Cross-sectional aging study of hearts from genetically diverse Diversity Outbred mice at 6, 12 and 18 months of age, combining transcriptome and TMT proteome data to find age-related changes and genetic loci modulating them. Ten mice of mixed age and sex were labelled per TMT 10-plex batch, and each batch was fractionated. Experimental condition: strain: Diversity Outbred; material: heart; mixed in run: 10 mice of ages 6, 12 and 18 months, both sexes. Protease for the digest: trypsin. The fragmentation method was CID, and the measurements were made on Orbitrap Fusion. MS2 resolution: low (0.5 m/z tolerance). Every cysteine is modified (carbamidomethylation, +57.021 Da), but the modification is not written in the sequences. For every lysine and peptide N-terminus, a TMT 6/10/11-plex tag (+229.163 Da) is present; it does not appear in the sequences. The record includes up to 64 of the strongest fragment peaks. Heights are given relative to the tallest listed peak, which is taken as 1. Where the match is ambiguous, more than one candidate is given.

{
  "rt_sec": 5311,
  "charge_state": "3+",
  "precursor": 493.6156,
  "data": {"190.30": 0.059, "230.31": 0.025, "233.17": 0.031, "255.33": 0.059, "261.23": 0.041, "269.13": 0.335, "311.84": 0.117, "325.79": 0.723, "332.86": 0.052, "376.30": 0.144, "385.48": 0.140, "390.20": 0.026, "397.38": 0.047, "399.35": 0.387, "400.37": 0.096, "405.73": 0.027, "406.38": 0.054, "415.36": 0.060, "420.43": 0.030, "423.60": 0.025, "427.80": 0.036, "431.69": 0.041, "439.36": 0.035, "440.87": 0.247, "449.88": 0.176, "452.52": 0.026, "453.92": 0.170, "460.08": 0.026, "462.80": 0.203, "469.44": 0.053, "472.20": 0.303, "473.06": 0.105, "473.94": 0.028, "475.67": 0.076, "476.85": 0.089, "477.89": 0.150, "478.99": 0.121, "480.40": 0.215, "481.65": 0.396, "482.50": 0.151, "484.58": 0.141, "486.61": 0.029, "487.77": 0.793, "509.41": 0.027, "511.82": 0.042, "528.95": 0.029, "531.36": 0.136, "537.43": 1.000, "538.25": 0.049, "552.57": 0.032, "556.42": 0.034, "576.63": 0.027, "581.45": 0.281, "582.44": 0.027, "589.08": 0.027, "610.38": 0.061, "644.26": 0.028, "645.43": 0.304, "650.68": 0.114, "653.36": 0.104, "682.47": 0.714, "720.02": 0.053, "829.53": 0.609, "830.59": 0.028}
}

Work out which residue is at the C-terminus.
Residue: arginine (R).

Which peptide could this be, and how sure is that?
LGHIFTTGFTR [99%]

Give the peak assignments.
b3^2 269.13, b4^2 325.79, b5^2 399.35, y7^2 415.36, b6-H2O^2 440.87, b6^2 449.88, y8^2 472.20, y4 480.40, prec-H2O^3 487.77, a3 509.41, b8^2 528.95, y9-H2O^2 531.36, b3 537.43, b3 M+1 538.25, y5 581.45, y5 M+1 582.44, b10^2 653.36, y6 682.47, y7 829.53, y7 M+1 830.59

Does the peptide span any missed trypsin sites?
The peptide contains none.

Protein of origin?
Isoform B of Coronin-6 (Coro6, Q920M5-2), residues 230 to 240 (other genes whose proteins hold it: 1).

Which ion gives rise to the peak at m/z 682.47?
The peak at m/z 682.47 is assigned to y6, which represents the last 6 residues (TTGFTR), charge 1+.

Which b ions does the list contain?
b3, b4, b5, b6, b8 and b10.